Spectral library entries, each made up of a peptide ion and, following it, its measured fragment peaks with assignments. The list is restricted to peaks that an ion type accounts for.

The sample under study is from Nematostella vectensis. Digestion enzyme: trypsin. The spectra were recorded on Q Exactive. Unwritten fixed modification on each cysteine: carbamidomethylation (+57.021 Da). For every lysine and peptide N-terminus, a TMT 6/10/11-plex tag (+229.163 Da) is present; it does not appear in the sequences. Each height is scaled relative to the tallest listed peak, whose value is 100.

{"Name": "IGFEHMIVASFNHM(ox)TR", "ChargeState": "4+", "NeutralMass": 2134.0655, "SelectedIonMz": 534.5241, "data": [[102.0549, 5, "imm E"], [104.0527, 7, "imm M"], [110.0710, 100, "imm H"], [120.0804, 33, "imm F"], [175.1181, 8, "y1"], [185.1636, 7, "internal IV-CO"], [213.1594, 3, "internal IV"], [217.1354, 8, "internal MI-CO"], [230.1689, 23, "whole tag"], [245.1308, 6, "internal MI"], [259.1390, 3, "y2-NH3"], [269.1057, 3, "internal HM"], [276.1659, 4, "y2"], [315.2592, 3, "a1"], [343.2529, 3, "b1"], [359.2021, 8, "y3-CH4SO"], [400.2736, 5, "b2"], [458.2245, 3, "y8-CH4SO 2+"], [490.2235, 3, "y8 2+"], [496.2597, 6, "y4-CH4SO"], [519.3481, 3, "a3"], [547.3420, 10, "b3"], [560.2604, 3, "y4"], [610.3026, 7, "y5-CH4SO"], [648.3879, 7, "a4"], [676.3832, 33, "b4"], [813.4422, 52, "b5"], [844.4023, 7, "y7-CH4SO"], [908.3998, 3, "y7"], [915.4384, 8, "y8-CH4SO"], [944.4825, 22, "b6"], [1014.5048, 6, "y9-CH4SO"], [1057.5675, 12, "b7"], [1156.6349, 5, "b8"], [1296.6967, 4, "b10-H2O"]]}
ID confidence: 99%